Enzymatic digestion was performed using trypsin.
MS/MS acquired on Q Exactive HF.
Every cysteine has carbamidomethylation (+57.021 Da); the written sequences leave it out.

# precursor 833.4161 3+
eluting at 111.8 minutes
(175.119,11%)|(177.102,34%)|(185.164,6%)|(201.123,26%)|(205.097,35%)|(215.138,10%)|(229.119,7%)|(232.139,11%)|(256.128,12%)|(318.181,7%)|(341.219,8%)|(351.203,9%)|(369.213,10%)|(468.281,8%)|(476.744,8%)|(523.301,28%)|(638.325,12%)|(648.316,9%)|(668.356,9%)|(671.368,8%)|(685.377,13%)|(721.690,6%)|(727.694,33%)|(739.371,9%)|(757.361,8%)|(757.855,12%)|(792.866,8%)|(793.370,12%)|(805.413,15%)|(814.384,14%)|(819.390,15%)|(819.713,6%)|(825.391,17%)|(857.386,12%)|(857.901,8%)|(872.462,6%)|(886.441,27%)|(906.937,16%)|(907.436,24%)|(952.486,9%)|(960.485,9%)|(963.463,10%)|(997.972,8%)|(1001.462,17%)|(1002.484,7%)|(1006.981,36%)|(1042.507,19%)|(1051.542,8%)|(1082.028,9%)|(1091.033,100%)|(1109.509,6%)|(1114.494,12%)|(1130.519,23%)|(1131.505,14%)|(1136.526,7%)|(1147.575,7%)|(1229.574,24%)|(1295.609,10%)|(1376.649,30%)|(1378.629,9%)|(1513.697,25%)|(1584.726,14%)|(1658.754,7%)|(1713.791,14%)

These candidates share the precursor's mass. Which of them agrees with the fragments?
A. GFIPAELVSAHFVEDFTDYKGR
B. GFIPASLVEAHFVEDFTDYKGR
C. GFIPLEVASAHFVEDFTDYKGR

Selected: B, GFIPASLVEAHFVEDFTDYKGR. The b and y ions that match come to 20 for A, 24 for B and 19 for C.

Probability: 99%
Annotated peaks:
  175.12 y1
  177.10 a2
  201.12 int(SL)
  205.10 b2
  229.12 int(VE)
  232.14 y2
  256.13 int(PAS)
  318.18 b3
  369.21 int(IPAS)
  468.28 int(PASLV)
  523.30 y4
  638.33 y5
  727.69 y19+++
  739.37 y6
  757.36 y12++
  792.87 y13++
  793.37 y13++ M+1
  857.39 y14++
  886.44 y7
  906.94 y15++
  907.44 y15++ M+1
  963.46 y16++
  997.97 y17-H2O++
  1001.46 y8
  1006.98 y17++
  1042.51 y18++
  1082.03 y19-H2O++
  1091.03 y19++
  1130.52 y9
  1147.58 y20++
  1229.57 y10
  1376.65 y11
  1513.70 y12
  1584.73 y13
  1713.79 y14